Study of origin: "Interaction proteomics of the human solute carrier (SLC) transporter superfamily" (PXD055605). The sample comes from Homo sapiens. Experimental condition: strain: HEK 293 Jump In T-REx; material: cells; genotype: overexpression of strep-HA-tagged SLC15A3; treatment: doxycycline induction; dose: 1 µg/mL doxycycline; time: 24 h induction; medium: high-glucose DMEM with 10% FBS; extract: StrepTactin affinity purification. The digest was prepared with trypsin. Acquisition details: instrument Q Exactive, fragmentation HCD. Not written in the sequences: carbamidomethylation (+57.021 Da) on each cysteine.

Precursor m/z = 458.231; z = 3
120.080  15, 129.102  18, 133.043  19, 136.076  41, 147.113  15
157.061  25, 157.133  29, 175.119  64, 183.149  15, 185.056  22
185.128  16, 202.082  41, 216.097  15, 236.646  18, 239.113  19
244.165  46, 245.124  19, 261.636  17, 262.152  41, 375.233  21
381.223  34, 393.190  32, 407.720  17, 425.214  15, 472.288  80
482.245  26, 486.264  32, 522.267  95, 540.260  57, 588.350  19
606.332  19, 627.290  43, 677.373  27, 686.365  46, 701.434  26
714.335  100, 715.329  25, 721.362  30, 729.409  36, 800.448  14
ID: RIESPMHPYSR, secure, 99%
Modified residues: none
Monoisotopic mass: 1371.6718 Da
Matched intensity: 28%
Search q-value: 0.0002
Protein match: ATP-dependent zinc metalloprotease YME1L1 (YME1L1, Q96TA2)
Organism: Homo sapiens
Fragment assignments:
136.076  immonium Y
175.119  y(1)+
245.124  y(2)-NH3+
261.636  y(4)++
262.152  y(2)+
381.223  b(3)-H2O+
425.214  y(3)+
486.264  b(4)+
522.267  y(4)+